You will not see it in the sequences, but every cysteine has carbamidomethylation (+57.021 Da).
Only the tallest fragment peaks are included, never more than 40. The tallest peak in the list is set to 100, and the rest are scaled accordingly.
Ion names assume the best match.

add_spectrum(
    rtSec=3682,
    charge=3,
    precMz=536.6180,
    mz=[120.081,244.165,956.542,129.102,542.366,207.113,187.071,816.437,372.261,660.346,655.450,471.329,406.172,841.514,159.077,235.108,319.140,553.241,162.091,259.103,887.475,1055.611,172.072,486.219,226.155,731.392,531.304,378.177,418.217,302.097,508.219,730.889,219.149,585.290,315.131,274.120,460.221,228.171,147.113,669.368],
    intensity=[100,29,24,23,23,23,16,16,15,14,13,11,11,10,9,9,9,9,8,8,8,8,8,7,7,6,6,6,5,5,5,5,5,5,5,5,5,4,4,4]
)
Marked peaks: 147.113 -> y1 +K; 244.165 -> y2 +P; 372.261 -> y3 +K; 471.329 -> y4 +V; 542.366 -> y5 +A; 655.450 -> y6 +L; 841.514 -> y8 +GE; 956.542 -> y9 +D; 1055.611 -> y10 +V; 730.889 -> y14^2+; 235.108 -> b2 +FS; 406.172 -> b4 +GN; 553.241 -> b5 +F; 129.102 -> y1-H2O; 226.155 -> y2-H2O; 274.120 -> b3-H2O; 207.113 -> a2; 378.177 -> a4; 159.077 -> internal GE-CO; 172.072 -> internal GN; 187.071 -> internal GE; 228.171 -> internal VK; 259.103 -> internal SGN; 302.097 -> internal DGE; 319.140 -> internal GNF; 120.081 -> imm(F); 731.392 -> y14^2+ 13C
Peptide candidates: {"FSGNFVDGELAVKPK": 0.99}
Elemental formula: C74H114N18O22 | Explained intensity: 81% | Bonds covered: 12 of 14 | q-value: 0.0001 | Neutral mass: 1606.832 Da | Residues the ladder does not order: G3-N4, G8-E9

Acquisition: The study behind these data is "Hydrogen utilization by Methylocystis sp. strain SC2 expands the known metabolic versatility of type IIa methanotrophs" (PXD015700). Species sampled: Methylocystis hydrogenophila. Recorded for this sample: strain: SC2; material: cells. The protease used was trypsin. The experiment used Q Exactive as its mass spectrometer.